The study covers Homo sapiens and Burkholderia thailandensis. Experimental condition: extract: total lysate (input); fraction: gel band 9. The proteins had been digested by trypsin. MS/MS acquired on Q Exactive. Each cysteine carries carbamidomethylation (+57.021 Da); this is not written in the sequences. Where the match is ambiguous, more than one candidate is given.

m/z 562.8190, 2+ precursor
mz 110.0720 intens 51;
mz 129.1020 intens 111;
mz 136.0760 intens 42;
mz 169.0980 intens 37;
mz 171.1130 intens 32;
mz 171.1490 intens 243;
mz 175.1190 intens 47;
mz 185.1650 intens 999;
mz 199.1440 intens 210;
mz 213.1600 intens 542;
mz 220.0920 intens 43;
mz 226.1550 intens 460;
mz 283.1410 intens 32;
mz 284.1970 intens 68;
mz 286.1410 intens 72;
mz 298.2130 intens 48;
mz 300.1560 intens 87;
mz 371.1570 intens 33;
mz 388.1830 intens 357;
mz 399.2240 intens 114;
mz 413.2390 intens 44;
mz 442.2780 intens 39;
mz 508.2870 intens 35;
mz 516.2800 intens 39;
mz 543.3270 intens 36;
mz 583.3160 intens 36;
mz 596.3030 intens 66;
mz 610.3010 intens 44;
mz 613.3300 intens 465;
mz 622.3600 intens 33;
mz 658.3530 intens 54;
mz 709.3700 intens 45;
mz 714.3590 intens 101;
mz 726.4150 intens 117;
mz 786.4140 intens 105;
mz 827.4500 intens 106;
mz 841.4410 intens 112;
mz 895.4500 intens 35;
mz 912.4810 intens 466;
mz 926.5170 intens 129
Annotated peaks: [(185.1650, "a2"), (213.1600, "b2"), (912.4810, "y9"), (613.3300, "y6"), (226.1550, "int PK"), (388.1830, "y4"), (726.4150, "y7"), (399.2240, "b4"), (841.4410, "y8"), (300.1560, "int ADL"), (286.1410, "int VAD"), (284.1970, "b3"), (596.3030, "y6-NH3"), (220.0920, "y2"), (516.2800, "y5"), (169.0980, "int PA"), (508.2870, "int PKPAN"), (895.4500, "y9-NH3"), (371.1570, "y4-NH3"), (283.1410, "int PAN"), (171.1130, "int VA")]
Best hit: LVADLPKPANS
Estimated confidence: secure, 99%
Molecular formula: C50H85N13O16; Cleavages seen: 7 of 10; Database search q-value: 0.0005; Protein match: Type VI secretion system contractile sheath large subunit (C7S16_4037, A0AAW9CXS0); Position in protein: 486-496; Organism: Burkholderia thailandensis